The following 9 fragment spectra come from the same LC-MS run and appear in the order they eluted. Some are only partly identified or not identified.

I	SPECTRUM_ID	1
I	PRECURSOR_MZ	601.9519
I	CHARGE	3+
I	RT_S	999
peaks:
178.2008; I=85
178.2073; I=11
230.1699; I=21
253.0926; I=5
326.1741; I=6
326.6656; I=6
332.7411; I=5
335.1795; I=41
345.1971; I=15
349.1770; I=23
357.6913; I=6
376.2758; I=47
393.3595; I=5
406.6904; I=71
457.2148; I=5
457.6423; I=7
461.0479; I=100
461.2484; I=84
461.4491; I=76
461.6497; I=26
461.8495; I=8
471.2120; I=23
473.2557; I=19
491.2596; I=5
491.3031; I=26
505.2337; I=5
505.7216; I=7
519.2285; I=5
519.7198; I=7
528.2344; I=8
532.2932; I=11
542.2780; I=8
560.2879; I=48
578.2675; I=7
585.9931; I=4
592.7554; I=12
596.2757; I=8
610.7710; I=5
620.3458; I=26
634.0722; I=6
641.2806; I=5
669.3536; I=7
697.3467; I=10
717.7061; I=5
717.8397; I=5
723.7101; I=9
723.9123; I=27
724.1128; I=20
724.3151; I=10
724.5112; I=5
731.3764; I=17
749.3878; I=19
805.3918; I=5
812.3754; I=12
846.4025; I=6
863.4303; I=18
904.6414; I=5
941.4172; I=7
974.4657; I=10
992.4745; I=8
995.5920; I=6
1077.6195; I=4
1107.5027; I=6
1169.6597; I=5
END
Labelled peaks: y1+ at 376.2758; y2+ at 491.3031; y3+ at 620.3458; y4+ at 749.3878; y5+ at 863.4303; y6+ at 992.4745; y7+ at 1107.5027; b1+ at 345.1971; b2+ at 473.2557; b3+ at 560.2879; b4+ at 697.3467; b4++ at 349.1770; b5+ at 812.3754; b5++ at 406.6904; b6+ at 941.4172; b6++ at 471.2120; b7++ at 528.2344; b8++ at 592.7554; y4-H2O+ at 731.3764; y5-NH3+ at 846.4025; y6-H2O+ at 974.4657; b3-H2O+ at 542.2780; b7-H2O++ at 519.2285; b7-NH3++ at 519.7198; a3+ at 532.2932; a4+ at 669.3536; precursor-NH3+++ at 596.2757; int. HN(+0.98) at 253.0926; whole tag at 230.1699
Best hit: (+229.16)-DQSHN(+0.98)ENEEDK(+229.16), 99%
Mods: a TMT 6/10/11-plex tag on the N-terminus, deamidation on N5 and a TMT 6/10/11-plex tag on K11
Theoretical neutral mass: 1802.8324 Da
Share of listed intensity explained: 45%
Bonds covered: 10 of 10
Protein match: Bifunctional coenzyme A synthase (Coasy, Q9DBL7)

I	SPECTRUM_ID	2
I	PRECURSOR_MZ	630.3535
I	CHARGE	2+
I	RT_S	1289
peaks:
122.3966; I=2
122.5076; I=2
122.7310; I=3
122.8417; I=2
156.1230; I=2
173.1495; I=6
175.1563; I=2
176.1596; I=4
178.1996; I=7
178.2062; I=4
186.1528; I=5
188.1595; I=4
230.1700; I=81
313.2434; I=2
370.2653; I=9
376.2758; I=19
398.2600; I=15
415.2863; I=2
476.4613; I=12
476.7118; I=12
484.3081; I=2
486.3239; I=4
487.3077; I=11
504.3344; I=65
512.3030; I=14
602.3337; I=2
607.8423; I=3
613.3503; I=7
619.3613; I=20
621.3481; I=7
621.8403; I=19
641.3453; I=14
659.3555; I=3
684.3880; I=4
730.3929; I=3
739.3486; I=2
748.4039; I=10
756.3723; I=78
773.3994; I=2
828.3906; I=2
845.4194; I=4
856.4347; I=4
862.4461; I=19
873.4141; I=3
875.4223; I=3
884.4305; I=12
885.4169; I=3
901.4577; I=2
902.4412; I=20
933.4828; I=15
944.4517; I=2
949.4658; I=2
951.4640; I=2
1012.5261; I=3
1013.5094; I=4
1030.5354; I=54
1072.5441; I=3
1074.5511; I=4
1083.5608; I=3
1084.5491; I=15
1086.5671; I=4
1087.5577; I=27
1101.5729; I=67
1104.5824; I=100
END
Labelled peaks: y1+ at 376.2758; y2+ at 504.3344; y3+ at 619.3613; y4+ at 748.4039; y5+ at 862.4461; y6+ at 933.4828; b2+ at 398.2600; b3+ at 512.3030; b4+ at 641.3453; b5+ at 756.3723; b6+ at 884.4305; y2-H2O+ at 486.3239; y2-NH3+ at 487.3077; y3-NH3+ at 602.3337; y4-H2O+ at 730.3929; y5-NH3+ at 845.4194; b5-NH3+ at 739.3486; a2+ at 370.2653; a3+ at 484.3081; a4+ at 613.3503; a6+ at 856.4347; precursor-H2O++ at 621.3481; precursor-NH3++ at 621.8403; whole tag at 230.1700
Best hit: (+229.16)-PANEDQK(+229.16), 99%
Mods: a TMT 6/10/11-plex tag on the N-terminus and a TMT 6/10/11-plex tag on K7
Theoretical neutral mass: 1258.6923 Da
Share of listed intensity explained: 52%
Bonds covered: 6 of 6
Protein match: 60 kDa heat shock protein, mitochondrial (Hspd1, P63038)

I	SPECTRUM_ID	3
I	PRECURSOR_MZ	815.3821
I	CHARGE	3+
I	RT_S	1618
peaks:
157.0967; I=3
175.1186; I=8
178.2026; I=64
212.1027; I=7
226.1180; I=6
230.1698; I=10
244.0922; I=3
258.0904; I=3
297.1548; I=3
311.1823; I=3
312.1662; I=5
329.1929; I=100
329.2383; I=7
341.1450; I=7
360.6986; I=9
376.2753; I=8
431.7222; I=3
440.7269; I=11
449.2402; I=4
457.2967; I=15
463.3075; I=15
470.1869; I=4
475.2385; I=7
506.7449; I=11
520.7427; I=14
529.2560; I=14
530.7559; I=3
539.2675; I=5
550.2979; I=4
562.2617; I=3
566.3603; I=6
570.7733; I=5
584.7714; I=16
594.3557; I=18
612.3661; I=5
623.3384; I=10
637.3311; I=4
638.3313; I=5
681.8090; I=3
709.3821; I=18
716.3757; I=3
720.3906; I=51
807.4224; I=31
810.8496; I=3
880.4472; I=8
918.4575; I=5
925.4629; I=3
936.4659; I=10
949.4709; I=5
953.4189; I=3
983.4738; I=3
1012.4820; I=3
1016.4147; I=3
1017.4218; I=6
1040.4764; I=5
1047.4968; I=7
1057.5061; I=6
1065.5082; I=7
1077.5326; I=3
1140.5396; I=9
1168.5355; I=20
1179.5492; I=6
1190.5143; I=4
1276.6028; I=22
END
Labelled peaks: y1+ at 376.2753; y2+ at 463.3075; y3+ at 623.3384; y4+ at 720.3906; y4++ at 360.6986; y5+ at 807.4224; y6+ at 936.4659; y7+ at 1065.5082; y8+ at 1179.5492; y9+ at 1276.6028; b1+ at 329.2383; b2+ at 457.2967; b3+ at 594.3557; b4+ at 709.3821; b6+ at 880.4472; b6++ at 440.7269; b7+ at 1040.4764; b7++ at 520.7427; b8+ at 1168.5355; b8++ at 584.7714; y6-H2O+ at 918.4575; y7-H2O+ at 1047.4968; b6-H2O++ at 431.7222; b10-NH3++ at 681.8090; b12-NH3++ at 810.8496; a3+ at 566.3603; a7+ at 1012.4820; a8+ at 1140.5396; int. PN at 212.1027; int. QP at 226.1180; int. NE at 244.0922; int. PC(+57.02) at 258.0904; int. PNE at 341.1450; int. PNEE at 470.1869; whole tag at 230.1698
Best hit: (+229.16)-VQHN(+0.98)GNC(+57.02)QPNEESPC(+57.02)SK(+229.16), 99%
Mods: a TMT 6/10/11-plex tag on the N-terminus, deamidation on N4, carbamidomethylation on C7, carbamidomethylation on C15 and a TMT 6/10/11-plex tag on K17
Theoretical neutral mass: 2443.1262 Da
Share of listed intensity explained: 56%
Bonds covered: 15 of 16
Protein match: Splicing regulatory glutamine/lysine-rich protein 1 (Srek1, Q8BZX4)

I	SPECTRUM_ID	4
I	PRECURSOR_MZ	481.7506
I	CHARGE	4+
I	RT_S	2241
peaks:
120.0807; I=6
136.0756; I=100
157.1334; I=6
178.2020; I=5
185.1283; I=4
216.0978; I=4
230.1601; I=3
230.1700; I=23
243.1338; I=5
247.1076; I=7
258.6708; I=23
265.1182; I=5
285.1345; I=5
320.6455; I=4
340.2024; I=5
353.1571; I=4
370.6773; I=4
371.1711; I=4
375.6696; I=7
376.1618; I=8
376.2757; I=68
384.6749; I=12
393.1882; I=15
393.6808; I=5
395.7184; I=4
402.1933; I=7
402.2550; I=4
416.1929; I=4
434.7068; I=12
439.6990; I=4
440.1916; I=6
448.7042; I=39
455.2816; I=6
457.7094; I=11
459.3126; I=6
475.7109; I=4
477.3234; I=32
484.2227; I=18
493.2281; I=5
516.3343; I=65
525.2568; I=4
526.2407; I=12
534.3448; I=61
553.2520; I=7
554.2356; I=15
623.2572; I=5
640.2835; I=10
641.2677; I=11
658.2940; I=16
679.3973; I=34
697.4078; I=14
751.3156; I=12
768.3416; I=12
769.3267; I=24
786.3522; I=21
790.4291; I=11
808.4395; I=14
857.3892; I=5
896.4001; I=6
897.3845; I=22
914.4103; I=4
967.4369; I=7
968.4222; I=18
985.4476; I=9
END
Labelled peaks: y1+ at 376.2757; y2+ at 477.3234; y3+ at 534.3448; y4+ at 697.4078; b6+ at 658.2940; b7+ at 786.3522; b7++ at 393.6808; b8+ at 914.4103; b8++ at 457.7094; b9+ at 985.4476; b9++ at 493.2281; y2-H2O+ at 459.3126; y2-H2O++ at 230.1601; y3-H2O+ at 516.3343; y3-H2O++ at 258.6708; y4-H2O+ at 679.3973; y4-H2O++ at 340.2024; y5-H2O+ at 808.4395; b4-H2O+ at 416.1929; b5-H2O+ at 553.2520; b5-NH3+ at 554.2356; b6-H2O+ at 640.2835; b6-NH3+ at 641.2677; b6-H2O++ at 320.6455; b7-H2O+ at 768.3416; b7-NH3+ at 769.3267; b7-H2O++ at 384.6749; b8-H2O+ at 896.4001; b8-NH3+ at 897.3845; b8-H2O++ at 448.7042; b9-H2O+ at 967.4369; b9-NH3+ at 968.4222; b9-H2O++ at 484.2227; int. AL-CO at 157.1334; int. AL at 185.1283; int. SQ at 216.0978; int. LE at 243.1338; int. FH at 285.1345; int. HSQ at 353.1571; immonium F at 120.0807; immonium Y at 136.0756; whole tag at 230.1700
Best hit: QGTFHSQQALEYGTK(+229.16), 99%
Mods: a TMT 6/10/11-plex tag on K15
Theoretical neutral mass: 1922.9689 Da
Share of listed intensity explained: 84%
Bonds covered: 8 of 14
Protein match: Succinate--CoA ligase [ADP/GDP-forming] subunit alpha, mitochondrial (Suclg1, Q9WUM5)

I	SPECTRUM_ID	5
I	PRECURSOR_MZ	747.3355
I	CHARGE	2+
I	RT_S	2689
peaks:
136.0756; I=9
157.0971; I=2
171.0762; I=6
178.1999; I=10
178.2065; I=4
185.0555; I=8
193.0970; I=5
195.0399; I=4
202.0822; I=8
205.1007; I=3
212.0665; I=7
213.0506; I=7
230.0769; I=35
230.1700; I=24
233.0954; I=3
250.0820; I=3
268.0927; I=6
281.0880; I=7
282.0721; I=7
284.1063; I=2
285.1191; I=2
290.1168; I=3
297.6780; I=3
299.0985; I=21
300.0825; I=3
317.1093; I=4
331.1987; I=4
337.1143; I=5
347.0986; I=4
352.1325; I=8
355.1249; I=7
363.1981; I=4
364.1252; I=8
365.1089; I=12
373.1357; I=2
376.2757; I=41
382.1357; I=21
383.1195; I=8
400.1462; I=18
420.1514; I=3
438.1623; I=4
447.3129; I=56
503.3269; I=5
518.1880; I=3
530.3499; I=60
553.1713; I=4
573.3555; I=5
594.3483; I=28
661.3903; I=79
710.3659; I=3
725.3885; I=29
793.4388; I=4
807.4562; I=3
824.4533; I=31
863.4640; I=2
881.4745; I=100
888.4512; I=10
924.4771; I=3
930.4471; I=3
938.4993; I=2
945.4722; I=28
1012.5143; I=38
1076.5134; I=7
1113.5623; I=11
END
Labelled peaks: y1+ at 376.2757; y2+ at 447.3129; y3+ at 594.3483; y4+ at 725.3885; y5+ at 888.4512; y6+ at 945.4722; y7+ at 1076.5134; b2+ at 230.0769; b3+ at 317.1093; y3-CH4SO+ at 530.3499; y4-CH4SO+ at 661.3903; y5-CH4SO+ at 824.4533; y6-CH4SO+ at 881.4745; y7-CH4SO+ at 1012.5143; y8-CH4SO+ at 1113.5623; b2-H2O+ at 212.0665; b2-NH3+ at 213.0506; b3-H2O+ at 299.0985; b3-NH3+ at 300.0825; b4-H2O+ at 400.1462; a2+ at 202.0822; int. TMG at 290.1168; int. MGY at 352.1325; immonium Y at 136.0756; whole tag at 230.1700
Best hit: DNSTMGYMM(+15.99)AK(+229.16), 99%
Mods: oxidation on M9 and a TMT 6/10/11-plex tag on K11
Theoretical neutral mass: 1492.6563 Da
Share of listed intensity explained: 77%
Bonds covered: 9 of 10
Protein match: Heat shock protein HSP 90-beta (Hsp90ab1, P11499)

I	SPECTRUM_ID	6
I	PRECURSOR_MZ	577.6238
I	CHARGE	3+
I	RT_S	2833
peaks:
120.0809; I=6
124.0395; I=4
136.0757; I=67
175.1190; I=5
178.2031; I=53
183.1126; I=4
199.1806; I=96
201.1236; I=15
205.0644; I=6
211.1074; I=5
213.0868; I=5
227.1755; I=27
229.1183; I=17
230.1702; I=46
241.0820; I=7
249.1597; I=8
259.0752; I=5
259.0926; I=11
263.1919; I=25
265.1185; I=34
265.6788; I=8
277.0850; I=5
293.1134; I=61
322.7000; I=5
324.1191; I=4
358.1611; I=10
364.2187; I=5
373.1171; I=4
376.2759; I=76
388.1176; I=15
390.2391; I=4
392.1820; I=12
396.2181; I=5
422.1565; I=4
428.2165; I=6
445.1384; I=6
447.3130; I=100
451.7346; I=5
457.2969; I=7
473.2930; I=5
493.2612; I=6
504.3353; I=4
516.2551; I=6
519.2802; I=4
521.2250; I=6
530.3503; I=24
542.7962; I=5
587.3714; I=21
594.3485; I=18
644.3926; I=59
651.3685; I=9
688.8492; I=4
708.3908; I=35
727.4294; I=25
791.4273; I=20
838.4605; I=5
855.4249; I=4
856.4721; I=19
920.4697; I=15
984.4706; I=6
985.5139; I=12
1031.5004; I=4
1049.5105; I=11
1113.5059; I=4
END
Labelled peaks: no ion series assigned
Best hit: no reliable match

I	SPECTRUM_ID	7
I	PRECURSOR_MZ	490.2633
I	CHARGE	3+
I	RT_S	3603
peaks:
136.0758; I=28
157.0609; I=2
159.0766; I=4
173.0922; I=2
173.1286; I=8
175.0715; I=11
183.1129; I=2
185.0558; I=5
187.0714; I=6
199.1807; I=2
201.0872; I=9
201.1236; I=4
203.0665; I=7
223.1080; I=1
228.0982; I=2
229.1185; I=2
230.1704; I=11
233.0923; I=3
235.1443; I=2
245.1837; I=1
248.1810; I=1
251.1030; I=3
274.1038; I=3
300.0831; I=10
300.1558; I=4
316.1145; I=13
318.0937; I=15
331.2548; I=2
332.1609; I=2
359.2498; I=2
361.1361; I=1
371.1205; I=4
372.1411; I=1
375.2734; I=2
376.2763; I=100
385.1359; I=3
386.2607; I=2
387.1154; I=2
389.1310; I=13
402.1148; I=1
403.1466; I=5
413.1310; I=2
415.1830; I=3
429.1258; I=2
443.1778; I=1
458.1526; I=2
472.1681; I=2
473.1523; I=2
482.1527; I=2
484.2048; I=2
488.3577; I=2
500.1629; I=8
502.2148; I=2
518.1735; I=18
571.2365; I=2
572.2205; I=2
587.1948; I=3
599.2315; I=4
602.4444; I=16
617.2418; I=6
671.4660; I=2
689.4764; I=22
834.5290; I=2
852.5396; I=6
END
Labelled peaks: y1+ at 376.2763; y2++ at 245.1837; y3+ at 602.4444; y4+ at 689.4764; y5+ at 852.5396; b2+ at 203.0665; b3+ at 318.0937; b4+ at 389.1310; b5+ at 518.1735; b6+ at 617.2418; y1-NH3+ at 359.2498; y4-H2O+ at 671.4660; y5-H2O+ at 834.5290; b2-H2O+ at 185.0558; b3-H2O+ at 300.0831; b4-H2O+ at 371.1205; b5-H2O+ at 500.1629; b6-H2O+ at 599.2315; a2+ at 175.0715; a4+ at 361.1361; int. DA-CO at 159.0766; int. AE-CO at 173.0922; int. SI-CO at 173.1286; int. SI-H2O at 183.1129; int. DA at 187.0714; int. AE at 201.0872; int. SI at 201.1236; int. YS-CO at 223.1080; int. EV at 229.1185; int. YS-H2O at 233.0923; int. YS at 251.1030; int. SDA at 274.1038; int. AEV at 300.1558; int. DAE at 316.1145; int. SDAE at 403.1466; int. DAEV at 415.1830; immonium Y at 136.0758; whole tag at 230.1704
Best hit: DSDAEVYSIIK(+229.16), 99%
Mods: a TMT 6/10/11-plex tag on K11
Theoretical neutral mass: 1467.7660 Da
Share of listed intensity explained: 88%
Bonds covered: 9 of 10
Protein match: Serine hydroxymethyltransferase, cytosolic (Shmt1, P50431)

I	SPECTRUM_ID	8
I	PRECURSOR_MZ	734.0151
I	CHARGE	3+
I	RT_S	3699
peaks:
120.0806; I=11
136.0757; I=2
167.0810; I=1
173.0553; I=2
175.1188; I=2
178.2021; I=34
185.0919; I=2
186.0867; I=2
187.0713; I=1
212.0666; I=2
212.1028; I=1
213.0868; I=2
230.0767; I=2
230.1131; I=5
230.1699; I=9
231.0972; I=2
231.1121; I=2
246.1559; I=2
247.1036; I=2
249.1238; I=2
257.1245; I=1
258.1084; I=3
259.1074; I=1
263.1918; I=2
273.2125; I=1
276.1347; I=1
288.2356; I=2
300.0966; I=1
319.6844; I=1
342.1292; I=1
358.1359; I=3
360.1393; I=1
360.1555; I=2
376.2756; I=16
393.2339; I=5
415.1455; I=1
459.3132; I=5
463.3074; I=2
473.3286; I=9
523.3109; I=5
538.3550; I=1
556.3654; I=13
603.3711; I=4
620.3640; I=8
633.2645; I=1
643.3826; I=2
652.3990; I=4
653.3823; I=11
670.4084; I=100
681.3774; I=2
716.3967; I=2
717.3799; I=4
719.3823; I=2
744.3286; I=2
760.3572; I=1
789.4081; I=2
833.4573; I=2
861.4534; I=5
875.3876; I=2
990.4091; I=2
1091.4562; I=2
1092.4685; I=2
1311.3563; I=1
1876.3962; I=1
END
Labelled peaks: y1+ at 175.1188; y2+ at 246.1559; y6+ at 760.3572; y7+ at 875.3876; y8+ at 990.4091; y9+ at 1091.4562; b1+ at 393.2339; b3+ at 603.3711; b5+ at 861.4534; a5+ at 833.4573; immonium F at 120.0806; immonium Y at 136.0757; whole tag at 230.1699; y9+ M+1 at 1092.4685
Best hit: (+229.16)-YPLEEFTTDN(+0.98)QQEEAR, 85%; other, 15%
Mods: a TMT 6/10/11-plex tag on the N-terminus and deamidation on N10
Theoretical neutral mass: 2199.0171 Da
Share of listed intensity explained: 16%
Bonds covered: 9 of 15
Protein match: 4-aminobutyrate aminotransferase, mitochondrial (Abat, P61922)

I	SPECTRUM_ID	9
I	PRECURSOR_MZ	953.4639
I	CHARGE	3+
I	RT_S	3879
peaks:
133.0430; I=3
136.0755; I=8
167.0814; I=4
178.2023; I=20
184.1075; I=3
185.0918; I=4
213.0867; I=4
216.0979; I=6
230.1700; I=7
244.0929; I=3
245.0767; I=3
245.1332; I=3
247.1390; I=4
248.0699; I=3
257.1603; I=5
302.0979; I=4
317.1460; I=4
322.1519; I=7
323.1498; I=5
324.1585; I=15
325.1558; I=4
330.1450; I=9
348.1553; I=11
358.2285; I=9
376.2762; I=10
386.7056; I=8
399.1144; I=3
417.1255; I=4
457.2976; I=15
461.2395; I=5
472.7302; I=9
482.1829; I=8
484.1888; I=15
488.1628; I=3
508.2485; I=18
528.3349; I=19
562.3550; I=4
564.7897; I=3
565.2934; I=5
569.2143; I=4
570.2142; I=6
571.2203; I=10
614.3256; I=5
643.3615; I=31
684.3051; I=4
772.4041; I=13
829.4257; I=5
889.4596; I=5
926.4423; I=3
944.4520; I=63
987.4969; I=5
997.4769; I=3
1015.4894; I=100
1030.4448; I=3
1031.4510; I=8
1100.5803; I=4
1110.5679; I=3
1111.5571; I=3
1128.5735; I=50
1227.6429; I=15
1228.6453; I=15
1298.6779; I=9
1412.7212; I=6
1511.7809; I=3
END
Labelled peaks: b1+ at 358.2285; b5+ at 829.4257; b6+ at 944.4520; b6++ at 472.7302; b6-H2O+ at 926.4423; immonium C(cam) at 133.0430; whole tag at 230.1700
Best hit: (+229.16)-QGEERDPEVELEHQQC(+57.02)LAAFSR at M+1, 60%; other, 40%

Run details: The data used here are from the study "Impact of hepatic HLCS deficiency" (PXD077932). Derived from Mus musculus. Experimental condition: run type: fraction series; material: liver; genotype: Hlcs floxed; time: 24 h fasted; tmt mix: eGFP-injected control and iCre-injected Hlcs liver knockout; fraction: 22. Peptides were generated by digestion with trypsin. Measured on Orbitrap Fusion Lumos (HCD).